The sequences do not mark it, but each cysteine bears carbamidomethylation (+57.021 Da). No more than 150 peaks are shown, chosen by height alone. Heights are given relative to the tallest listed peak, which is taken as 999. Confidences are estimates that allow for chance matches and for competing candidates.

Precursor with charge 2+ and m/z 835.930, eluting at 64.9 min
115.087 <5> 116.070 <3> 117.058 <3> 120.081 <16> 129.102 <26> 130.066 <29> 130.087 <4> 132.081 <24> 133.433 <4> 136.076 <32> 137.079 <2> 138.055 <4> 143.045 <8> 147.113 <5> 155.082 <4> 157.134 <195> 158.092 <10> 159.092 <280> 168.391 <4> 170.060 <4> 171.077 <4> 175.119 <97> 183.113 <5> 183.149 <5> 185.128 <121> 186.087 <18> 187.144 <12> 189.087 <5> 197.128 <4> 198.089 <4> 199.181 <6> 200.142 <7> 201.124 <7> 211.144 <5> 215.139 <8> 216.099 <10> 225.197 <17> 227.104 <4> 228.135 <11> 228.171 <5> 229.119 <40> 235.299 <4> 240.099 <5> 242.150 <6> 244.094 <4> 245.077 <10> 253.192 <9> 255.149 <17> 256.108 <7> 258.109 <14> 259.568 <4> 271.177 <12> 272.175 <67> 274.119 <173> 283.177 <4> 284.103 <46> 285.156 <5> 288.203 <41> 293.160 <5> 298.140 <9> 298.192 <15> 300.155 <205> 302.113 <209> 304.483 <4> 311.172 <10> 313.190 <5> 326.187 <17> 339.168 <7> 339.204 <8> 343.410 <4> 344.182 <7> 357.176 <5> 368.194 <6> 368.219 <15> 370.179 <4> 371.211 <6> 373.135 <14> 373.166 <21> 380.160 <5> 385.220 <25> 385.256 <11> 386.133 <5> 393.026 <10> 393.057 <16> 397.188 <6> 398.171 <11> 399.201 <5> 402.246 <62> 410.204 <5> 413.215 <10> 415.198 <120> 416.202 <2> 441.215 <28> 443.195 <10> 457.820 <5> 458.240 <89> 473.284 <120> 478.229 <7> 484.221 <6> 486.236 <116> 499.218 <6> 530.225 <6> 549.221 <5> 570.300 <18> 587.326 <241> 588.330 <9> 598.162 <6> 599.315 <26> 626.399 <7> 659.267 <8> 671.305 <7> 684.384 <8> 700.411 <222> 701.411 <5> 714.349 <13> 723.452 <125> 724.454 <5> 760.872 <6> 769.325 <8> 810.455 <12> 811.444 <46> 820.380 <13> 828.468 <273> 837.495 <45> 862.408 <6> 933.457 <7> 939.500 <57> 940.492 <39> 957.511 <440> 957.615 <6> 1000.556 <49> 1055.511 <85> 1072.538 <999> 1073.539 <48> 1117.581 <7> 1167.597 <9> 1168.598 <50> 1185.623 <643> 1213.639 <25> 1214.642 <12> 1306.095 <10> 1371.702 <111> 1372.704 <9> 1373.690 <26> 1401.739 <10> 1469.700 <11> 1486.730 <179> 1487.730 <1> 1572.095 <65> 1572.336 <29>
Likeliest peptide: AIDWLDEQINANIR
Confidence: 99%
Modified residues: none; Calculated monoisotopic mass: 1669.8424 Da; Intensity explained: 82%; Bond coverage: 12 of 13; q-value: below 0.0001; Residues the ladder does not order: A1-I2
Ion assignments: 157.134 a2, 158.092 y1-NH3, 159.092 immonium W, 175.119 y1, 185.128 b2, 186.087 internal NA, 201.124 internal ID-CO, 228.135 internal IN, 229.119 internal ID, 240.099 internal EQ-H2O, 242.150 internal QI, 245.077 internal DE, 258.109 internal EQ, 271.177 y2-NH3, 274.119 internal DW-CO, 288.203 y2, 300.155 b3, 302.113 internal DW, 373.135 internal DEQ, 385.220 y3-NH3, 402.246 y3, 413.215 internal INAN, 415.198 internal IDW, 416.202 internal IDW isotope, 458.240 a4, 473.284 y4, 486.236 b4, 530.225 internal DWLD, 570.300 y5-NH3, 587.326 y5, 588.330 y5 isotope, 599.315 b5, 700.411 y6, 701.411 y6 isotope, 714.349 b6, 811.444 y7-NH3, 828.468 y7, 939.500 y8-H2O, 940.492 y8-NH3, 957.511 y8, 1055.511 y9-NH3, 1072.538 y9, 1073.539 y9 isotope, 1168.598 y10-NH3, 1185.623 y10, 1371.702 y11, 1372.704 y11 isotope, 1469.700 y12-NH3, 1486.730 y12, 1487.730 y12 isotope

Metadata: The sample analysed here came from Schistosoma mansoni. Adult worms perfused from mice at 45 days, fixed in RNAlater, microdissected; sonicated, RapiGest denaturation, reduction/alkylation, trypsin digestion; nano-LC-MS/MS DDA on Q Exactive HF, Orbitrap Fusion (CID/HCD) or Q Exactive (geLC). Recorded for this sample: material: esophageal fragment; time: adult, 45 days after mouse infection. Protease for the digest: trypsin.